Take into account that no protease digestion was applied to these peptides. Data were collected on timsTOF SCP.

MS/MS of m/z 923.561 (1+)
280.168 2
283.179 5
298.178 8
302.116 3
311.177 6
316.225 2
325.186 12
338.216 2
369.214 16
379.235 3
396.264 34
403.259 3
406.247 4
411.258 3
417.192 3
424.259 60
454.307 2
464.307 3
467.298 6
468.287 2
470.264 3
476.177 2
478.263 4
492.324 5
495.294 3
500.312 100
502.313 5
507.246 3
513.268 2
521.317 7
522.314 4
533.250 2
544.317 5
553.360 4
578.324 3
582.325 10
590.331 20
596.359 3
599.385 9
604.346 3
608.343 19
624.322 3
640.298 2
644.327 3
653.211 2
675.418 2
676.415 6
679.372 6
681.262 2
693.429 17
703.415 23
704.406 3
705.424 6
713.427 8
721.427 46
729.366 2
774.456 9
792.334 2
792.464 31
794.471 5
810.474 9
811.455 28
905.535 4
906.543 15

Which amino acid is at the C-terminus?
That is leucine or isoleucine (L/I).

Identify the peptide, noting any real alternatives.
LPNVPSIAL
Match confidence: 99%

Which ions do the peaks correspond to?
{"280.168": "int. PSI-H2O", "298.178": "int. PSI", "311.177": "int. PNV", "316.225": "y3", "325.186": "b3", "369.214": "int. PSIA", "396.264": "a4", "403.259": "y4", "406.247": "b4-H2O", "424.259": "b4", "500.312": "y5", "521.317": "b5", "522.314": "b5 isotope", "590.331": "b6-H2O", "599.385": "y6", "608.343": "b6", "693.429": "a7", "703.415": "b7-H2O", "704.406": "b7-NH3", "713.427": "y7", "721.427": "b7", "774.456": "b8-H2O", "792.464": "b8", "810.474": "y8", "905.535": "p-H2O", "906.543": "p-NH3"}

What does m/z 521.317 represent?
The peak at m/z 521.317 belongs to b5, i.e. the first 5 residues (LPNVP), charge 1+.

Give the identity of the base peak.
Ion y5 is the peak at m/z 500.312: the last 5 residues (PSIAL), charge 1+.

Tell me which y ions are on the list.
y3, y4, y5, y6, y7 and y8.

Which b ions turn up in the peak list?
b3, b4, b5, b6, b7 and b8.